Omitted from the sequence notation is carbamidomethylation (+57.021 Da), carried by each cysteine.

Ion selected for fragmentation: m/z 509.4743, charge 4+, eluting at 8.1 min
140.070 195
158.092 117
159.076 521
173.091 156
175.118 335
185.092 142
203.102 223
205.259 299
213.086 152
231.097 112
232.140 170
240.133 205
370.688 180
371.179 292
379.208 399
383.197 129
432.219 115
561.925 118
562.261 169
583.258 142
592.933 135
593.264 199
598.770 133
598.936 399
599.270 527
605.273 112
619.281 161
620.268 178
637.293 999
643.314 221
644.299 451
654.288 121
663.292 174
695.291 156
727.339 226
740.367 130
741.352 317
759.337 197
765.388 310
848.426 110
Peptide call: SAETEKEM[Dioxidation]ANM[Oxidation]KEEFGR (probable, 85%)
PTMs: dioxidation on M8 and oxidation on M11; Chemical formula: C81H131N23O34S2; Monoisotopic mass: 2033.8670 Da; Precursor error: +0.5 ppm; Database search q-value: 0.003; Protein: Myosin-6 (Myh6, Q02566); Residues: 844-860; Taxon: Mus musculus; Measured neutral mass: 2033.868 Da
Assignments: 175.118 is y1+ | 232.140 is y2+ | 379.208 is y3+ | 637.293 is y5+ | 765.388 is y6+ | 383.197 is y6++ | 695.291 is y11++ | 759.337 is y12++ | 583.258 is y14+++ | 159.076 is b2+ | 158.092 is y1-NH3+ | 619.281 is y5-H2O+ | 620.268 is y5-NH3+ | 848.426 is y7-CH4SO+ | 663.292 is y11-CH4SO++ | 727.339 is y12-CH4SO++ | 203.102 is internal-ET-CO | 213.086 is internal-ET-H2O | 231.097 is internal-ET

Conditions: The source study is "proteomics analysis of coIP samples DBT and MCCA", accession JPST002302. Derived from Mus musculus. Sample conditions: treatment: anti-MCCA antibody pull-down. Enzyme: trypsin. MS instrument: Q Exactive | fragmentation: HCD.